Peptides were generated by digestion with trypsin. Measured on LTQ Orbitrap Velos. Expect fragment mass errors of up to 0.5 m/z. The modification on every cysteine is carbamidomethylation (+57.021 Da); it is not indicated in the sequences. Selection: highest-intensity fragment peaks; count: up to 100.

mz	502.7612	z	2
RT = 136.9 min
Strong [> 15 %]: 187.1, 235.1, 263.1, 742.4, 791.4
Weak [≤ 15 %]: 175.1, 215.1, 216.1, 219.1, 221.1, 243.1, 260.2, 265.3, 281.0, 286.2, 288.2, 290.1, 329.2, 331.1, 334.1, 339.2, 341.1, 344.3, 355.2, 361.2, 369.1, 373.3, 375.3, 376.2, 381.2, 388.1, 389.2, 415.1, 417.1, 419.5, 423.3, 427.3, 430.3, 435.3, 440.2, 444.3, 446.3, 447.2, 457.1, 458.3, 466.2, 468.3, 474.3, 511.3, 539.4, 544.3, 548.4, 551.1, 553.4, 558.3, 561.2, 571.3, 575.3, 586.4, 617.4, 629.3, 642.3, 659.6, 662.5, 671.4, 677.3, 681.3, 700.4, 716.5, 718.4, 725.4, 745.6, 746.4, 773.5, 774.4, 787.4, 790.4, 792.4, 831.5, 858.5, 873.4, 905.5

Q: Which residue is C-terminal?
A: Lysine [K].

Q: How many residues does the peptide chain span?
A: A total of 9 residues.

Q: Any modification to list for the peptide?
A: Modifications to report: none.

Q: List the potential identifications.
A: {"YVPSNAPEK": "confident, 99%"}

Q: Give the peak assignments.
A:
742.4 → y7
235.1 → a2
263.1 → b2
558.3 → y5
561.2 → b5
447.2 → b4
858.5 → b8
444.3 → y4

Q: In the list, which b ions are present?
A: b2, b4, b5 and b8.

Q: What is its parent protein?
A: RNA uridylyltransferase (CGC21_31600, E9BI51), residues 481 to 489; the same sequence is also encoded elsewhere (other genes: 2).